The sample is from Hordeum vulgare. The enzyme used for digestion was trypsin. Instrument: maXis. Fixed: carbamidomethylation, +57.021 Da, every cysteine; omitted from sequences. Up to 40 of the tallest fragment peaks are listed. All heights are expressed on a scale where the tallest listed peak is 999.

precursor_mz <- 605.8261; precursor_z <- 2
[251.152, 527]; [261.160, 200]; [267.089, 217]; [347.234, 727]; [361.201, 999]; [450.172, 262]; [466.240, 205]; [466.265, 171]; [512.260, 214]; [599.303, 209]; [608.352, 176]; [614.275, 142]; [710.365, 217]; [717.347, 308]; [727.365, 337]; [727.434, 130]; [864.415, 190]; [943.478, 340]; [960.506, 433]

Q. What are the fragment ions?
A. {"347.23": "y3 +LSK", "608.35": "y5 +NF", "960.51": "y8 +QSH", "251.15": "b2 +HI", "466.24": "b4 +QS", "717.35": "b6 +HN", "864.42": "b7 +F", "943.48": "y8-NH3", "361.20": "b3-H2O", "261.16": "int(FL)"}

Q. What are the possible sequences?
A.
1. HIQSHNFLSK, 0.99

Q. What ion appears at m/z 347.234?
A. m/z 347.234 = y3; the last 3 residues (LSK), charge 1+.